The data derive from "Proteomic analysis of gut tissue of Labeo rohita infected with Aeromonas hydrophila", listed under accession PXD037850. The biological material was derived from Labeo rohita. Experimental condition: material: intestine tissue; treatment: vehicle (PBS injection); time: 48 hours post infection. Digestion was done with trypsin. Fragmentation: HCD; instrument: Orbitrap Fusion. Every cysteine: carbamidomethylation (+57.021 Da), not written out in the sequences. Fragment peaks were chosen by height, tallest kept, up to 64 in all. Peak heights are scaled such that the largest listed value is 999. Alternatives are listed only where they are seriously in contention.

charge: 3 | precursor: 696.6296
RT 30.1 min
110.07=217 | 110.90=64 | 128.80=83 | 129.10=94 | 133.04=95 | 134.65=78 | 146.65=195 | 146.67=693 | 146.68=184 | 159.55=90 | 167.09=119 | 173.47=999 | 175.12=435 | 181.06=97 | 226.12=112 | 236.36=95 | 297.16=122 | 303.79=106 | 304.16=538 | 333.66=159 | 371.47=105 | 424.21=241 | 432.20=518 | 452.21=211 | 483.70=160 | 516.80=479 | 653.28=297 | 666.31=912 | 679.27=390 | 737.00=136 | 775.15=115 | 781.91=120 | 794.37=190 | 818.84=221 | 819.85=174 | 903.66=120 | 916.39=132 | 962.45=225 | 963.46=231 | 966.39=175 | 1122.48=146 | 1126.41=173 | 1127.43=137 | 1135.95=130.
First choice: AWGHPCEQCPAQPHPCR
Certainty: probable, 90%
Modified residues: only the fixed ones; Error: -0.1 ppm; Matched intensity: 43%; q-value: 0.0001; Neutral mass: 2086.867 Da; Stretches of unproven order: A1-H4, P5-Q8, P10-A11, P13-H14, P15-C16
Annotated peaks:
110.07 imm. H
133.04 imm. C(cam)
175.12 y1
297.16 int(PAQ)
333.66 y5²⁺
424.21 a4
432.20 y3
452.21 b4
483.70 b8²⁺
666.31 y5
794.37 y6
818.84 y13²⁺
962.45 y8
963.46 y8 13C
966.39 b8
1122.48 y9
1126.41 b9